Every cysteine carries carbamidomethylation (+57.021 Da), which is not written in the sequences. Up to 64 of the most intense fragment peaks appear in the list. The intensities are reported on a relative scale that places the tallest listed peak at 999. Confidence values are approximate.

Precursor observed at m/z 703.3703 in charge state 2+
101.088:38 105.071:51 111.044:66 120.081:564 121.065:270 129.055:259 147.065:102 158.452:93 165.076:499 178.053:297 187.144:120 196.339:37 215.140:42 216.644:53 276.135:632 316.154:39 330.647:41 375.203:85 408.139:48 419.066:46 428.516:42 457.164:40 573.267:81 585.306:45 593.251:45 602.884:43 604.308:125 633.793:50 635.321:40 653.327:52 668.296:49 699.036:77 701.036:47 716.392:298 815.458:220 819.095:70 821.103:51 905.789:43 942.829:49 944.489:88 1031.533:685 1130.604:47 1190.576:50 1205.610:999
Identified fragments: 120.081 [imm(F)]; 276.135 [b3]; 375.203 [b4]; 573.267 [b6-18]; 716.392 [y8]; 815.458 [y9]; 1031.533 [y11]; 1130.604 [y12]
Candidates:
- GAFVSEVLPGSGSAK [fairly high, 90%]
Bonds covered: 4 of 14
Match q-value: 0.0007
Taxon: Escherichia coli

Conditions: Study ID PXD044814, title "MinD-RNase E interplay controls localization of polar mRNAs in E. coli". Organism of origin: Escherichia coli. Sample details: strain: chi1488 (minicell-producing); material: minicells (cell poles); extract: anti-GFP pull-down of MS2-GFP-bound RNA, on-bead tryptic digest. Peptides were produced with trypsin as the protease. Source instrument: Q Exactive Plus. Processing: isotope clusters collapsed and converted to charge 1; other peaks left as measured.